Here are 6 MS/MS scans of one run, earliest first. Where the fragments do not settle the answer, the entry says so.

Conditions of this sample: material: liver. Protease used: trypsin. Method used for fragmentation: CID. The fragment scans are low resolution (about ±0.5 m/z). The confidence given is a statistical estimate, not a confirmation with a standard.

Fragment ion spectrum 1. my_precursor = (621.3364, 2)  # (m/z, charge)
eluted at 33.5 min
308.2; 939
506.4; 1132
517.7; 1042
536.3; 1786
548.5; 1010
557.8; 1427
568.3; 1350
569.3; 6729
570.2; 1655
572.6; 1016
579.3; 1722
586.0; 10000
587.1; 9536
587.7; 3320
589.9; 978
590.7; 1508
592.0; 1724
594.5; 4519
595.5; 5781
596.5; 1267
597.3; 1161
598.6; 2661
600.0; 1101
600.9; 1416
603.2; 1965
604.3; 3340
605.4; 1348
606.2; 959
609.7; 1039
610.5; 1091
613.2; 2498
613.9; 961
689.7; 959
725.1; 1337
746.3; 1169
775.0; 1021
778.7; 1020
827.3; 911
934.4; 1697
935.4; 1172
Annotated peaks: -
ID: unknown

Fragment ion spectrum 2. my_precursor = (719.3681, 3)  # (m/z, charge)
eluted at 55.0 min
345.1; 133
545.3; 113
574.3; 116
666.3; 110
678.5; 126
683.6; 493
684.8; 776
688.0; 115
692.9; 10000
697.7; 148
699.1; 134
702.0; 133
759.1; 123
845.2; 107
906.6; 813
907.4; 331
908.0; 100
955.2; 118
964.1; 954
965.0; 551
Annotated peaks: -
ID: not identified

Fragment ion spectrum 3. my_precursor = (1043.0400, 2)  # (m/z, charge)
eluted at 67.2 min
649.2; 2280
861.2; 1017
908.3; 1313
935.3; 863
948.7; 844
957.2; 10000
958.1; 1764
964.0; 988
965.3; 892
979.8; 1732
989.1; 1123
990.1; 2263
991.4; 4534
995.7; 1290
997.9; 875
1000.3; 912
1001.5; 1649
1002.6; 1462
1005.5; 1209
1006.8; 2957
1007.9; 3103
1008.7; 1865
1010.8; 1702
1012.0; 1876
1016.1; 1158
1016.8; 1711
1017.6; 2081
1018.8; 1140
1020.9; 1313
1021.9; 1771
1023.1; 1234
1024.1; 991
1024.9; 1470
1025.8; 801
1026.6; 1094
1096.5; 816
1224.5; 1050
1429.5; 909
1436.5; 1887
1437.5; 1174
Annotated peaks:
y6: 649.2
y8: 861.2
y18++: 957.2
b10: 1096.5
b11: 1224.5
ID: [+57.0215]-DGLNAEGLLRQPDAGNIFK
ID confidence: 0.35
Other candidates: something else (confidence 0.65)

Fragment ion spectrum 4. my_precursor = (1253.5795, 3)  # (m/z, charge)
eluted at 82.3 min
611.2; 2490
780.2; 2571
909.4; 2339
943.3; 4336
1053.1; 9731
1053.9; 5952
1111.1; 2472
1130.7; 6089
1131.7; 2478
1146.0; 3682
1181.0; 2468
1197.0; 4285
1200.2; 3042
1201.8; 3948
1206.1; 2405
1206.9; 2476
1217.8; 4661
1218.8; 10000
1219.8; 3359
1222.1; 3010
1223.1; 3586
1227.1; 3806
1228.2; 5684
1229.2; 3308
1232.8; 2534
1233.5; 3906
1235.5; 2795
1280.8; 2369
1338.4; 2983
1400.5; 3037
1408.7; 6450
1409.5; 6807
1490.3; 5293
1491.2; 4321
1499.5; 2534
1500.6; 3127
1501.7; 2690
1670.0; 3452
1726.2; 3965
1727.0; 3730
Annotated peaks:
y4: 611.2
b6: 780.2
y7: 909.4
b7: 943.3
y18++: 1130.7
y29+++: 1197.0
b9: 1200.2
y11: 1338.4
b11: 1400.5
y23++: 1408.7
y24++: 1490.3
b12: 1499.5
y27++: 1670.0
y28++: 1726.2
ID: [+57.0215]-LHLDEDYPC[+57.0215]SLVGNWNTWYGEQDQAVHLWR
ID confidence: 0.25
Other candidates: LH[+57.0215]LDEDYPC[+57.0215]SLVGNWNTWYGEQDQAVHLWR (confidence 0.10); something else (confidence 0.65)
The fragments leave the site open.

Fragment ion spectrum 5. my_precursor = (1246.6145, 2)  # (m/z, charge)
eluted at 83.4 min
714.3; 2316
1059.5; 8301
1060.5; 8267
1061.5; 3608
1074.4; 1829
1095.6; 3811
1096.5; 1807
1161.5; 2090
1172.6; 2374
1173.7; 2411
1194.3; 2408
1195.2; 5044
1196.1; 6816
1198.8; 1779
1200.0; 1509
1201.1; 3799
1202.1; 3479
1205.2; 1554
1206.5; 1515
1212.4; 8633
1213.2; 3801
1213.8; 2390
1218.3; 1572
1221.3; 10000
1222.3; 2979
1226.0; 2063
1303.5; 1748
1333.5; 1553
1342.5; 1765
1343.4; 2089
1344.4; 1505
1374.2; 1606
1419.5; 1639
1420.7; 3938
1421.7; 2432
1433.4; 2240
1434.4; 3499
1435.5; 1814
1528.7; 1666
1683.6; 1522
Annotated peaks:
y7: 714.3
y10: 1059.5
y11: 1172.6
y13: 1419.5
b12: 1433.4
ID: [+57.0215]-FVYEGSADFSC[+57.0215]LPTFGVIVAQK
ID confidence: 0.35
Other candidates: something else (confidence 0.65)

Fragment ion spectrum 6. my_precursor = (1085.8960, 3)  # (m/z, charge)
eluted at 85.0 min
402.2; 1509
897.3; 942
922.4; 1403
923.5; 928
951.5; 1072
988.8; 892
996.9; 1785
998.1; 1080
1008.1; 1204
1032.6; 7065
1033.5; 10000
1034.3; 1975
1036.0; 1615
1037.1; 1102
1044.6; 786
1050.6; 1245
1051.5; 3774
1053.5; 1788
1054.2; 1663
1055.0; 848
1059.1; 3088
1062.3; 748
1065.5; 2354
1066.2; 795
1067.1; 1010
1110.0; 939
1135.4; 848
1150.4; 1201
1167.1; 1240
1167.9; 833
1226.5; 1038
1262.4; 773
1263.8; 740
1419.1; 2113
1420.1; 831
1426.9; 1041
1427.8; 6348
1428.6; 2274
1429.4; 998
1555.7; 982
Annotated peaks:
y4: 402.2
b16++: 897.3
b8: 922.4
b8 isotope: 923.5
y18++ or b18++: 996.9
b19-H2O++: 1044.6
b19++: 1053.5
y20++: 1110.0
b20++: 1135.4
y21++: 1167.1
y26++: 1419.1
ID: RVYGSFLVNPEPGYNVSLLYDLENLPASK isolated at M+1
ID confidence: 0.35
Other candidates: RVYGSFLVNPEPGYNVSLLYDLEN[+0.9840]LPASK (confidence 0.15); RVYGSFLVN[+0.9840]PEPGYNVSLLYDLENLPASK (confidence 0.15); R[+0.9840]VYGSFLVNPEPGYNVSLLYDLENLPASK (confidence 0.10); something else (confidence 0.25)